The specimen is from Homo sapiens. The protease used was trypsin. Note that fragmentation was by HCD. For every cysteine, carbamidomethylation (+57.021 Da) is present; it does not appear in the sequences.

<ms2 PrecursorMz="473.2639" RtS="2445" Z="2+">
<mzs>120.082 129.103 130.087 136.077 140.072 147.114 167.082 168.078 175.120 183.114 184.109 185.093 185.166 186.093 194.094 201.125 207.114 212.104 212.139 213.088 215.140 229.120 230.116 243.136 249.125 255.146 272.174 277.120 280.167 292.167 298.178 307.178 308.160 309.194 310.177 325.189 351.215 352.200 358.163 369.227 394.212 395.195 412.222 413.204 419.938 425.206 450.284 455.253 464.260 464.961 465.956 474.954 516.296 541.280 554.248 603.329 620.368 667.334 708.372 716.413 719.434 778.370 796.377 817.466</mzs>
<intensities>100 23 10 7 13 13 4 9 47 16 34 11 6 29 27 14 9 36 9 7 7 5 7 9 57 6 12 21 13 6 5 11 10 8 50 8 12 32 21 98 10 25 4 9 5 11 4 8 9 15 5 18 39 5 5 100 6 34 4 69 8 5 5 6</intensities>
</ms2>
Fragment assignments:
imm F	120.082
y1	175.120
internal IS-H2O	183.114
internal IS	201.125
b2-H2O	212.104
b2-NH3	213.088
internal TI	215.140
b2	230.116
y2-NH3	255.146
y2	272.174
b3-H2O	325.189
y3-H2O	351.215
y3-NH3	352.200
y3	369.227
b4-H2O	412.222
b4-NH3	413.204
parent-H2O^2	464.260
y4	516.296
y5	603.329
y6	716.413
y7	817.466
Peptide call: QTISFPPR - very strong, 99%
Modifications: none | Error: +5.6 ppm | Bond coverage: 7 of 7 | Protein's organism: Homo sapiens | Neutral mass: 944.513 Da | Order taken from the database: none